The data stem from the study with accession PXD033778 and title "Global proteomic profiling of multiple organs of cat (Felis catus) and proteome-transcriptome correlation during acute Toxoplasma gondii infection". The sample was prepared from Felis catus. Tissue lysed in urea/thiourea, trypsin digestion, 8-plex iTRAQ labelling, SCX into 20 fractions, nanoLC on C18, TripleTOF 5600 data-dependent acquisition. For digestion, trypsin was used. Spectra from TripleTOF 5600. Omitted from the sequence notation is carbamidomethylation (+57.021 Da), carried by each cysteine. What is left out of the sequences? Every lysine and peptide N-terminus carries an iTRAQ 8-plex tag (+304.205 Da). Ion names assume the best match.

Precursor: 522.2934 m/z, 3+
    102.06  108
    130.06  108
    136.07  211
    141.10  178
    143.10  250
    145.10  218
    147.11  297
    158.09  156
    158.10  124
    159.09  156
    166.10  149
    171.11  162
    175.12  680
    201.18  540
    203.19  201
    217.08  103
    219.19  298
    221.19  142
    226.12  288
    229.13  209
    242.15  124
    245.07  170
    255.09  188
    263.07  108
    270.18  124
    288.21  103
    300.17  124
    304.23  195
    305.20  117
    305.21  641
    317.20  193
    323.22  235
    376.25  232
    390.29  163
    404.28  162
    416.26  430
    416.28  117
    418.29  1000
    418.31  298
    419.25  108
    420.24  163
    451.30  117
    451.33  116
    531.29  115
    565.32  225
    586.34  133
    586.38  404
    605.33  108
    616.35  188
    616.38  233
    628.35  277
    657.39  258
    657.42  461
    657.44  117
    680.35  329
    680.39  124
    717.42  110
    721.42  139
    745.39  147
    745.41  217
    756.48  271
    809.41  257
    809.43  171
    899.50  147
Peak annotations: [(175.12, "y1"), (317.20, "y3"), (416.26, "y4"), (586.38, "y6"), (657.42, "y7"), (756.48, "y8"), (418.29, "b1"), (680.35, "b3"), (809.41, "b4"), (158.09, "y1-NH3"), (229.13, "y2-NH3"), (300.17, "y3-NH3"), (745.41, "b4-CH4SO"), (242.15, "int(AGI)"), (270.18, "int(GIV)"), (102.06, "imm(E)"), (305.21, "whole tag")]
Sequence: LM(+15.99)DEVAGIVAAR
Match probability: 99%
Modified residues: oxidation on M2
Elemental formula: C60[13C]7H117N18[15N]O21S
Theoretical neutral mass: 1563.8597 Da
Matched intensity: 40%
Backbone bonds with an ion: 8 of 11
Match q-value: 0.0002
From protein: HotDog ACOT-type domain-containing protein (ACOT7, A0ABI8AFG7)
Location: 292-303
Species: Felis catus
Observed mass: 1563.858 Da
Order not fixed by the main ion series: M2-D3, G7-I8